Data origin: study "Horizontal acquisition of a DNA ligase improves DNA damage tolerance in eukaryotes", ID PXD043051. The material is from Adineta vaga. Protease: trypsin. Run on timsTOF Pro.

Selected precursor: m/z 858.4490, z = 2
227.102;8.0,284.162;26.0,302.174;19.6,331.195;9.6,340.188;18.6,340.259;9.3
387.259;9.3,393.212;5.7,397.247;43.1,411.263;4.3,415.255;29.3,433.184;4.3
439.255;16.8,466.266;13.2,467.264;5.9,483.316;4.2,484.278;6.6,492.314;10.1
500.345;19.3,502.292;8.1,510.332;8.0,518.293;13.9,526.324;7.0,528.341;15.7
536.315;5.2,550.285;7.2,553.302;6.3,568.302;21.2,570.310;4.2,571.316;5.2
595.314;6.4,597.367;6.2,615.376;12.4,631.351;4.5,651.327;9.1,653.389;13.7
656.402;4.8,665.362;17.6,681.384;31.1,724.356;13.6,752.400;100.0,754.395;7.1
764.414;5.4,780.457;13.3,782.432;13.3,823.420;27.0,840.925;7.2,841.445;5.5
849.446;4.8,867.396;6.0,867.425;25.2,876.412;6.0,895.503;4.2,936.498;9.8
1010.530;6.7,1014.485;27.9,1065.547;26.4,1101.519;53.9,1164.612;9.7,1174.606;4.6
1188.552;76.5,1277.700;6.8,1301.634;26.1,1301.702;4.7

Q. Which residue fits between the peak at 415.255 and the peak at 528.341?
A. Gap: 113.086 | Match: leucine or isoleucine (L/I) | Residue mass: 113.084

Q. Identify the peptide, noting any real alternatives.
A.
1. LSTLLSSFDSFTELR [0.99]

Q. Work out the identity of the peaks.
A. 518.293 -> y4, 665.362 -> y5, 752.400 -> y6, 867.425 -> y7, 1014.485 -> y8, 1101.519 -> y9, 1188.552 -> y10, 1301.634 -> y11, 651.327 -> y11++, 302.174 -> b3, 415.255 -> b4, 528.341 -> b5, 615.376 -> b6, 284.162 -> b3-H2O, 397.247 -> b4-H2O, 510.332 -> b5-H2O, 597.367 -> b6-H2O, 387.259 -> a4, 500.345 -> a5, 849.446 -> p-H2O++

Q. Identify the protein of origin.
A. Neuroblastoma-amplified sequence-like (OKA104_LOCUS19749, A0A814RUB8, Adineta steineri), residues 1680 to 1694 (other genes whose proteins hold it: 1).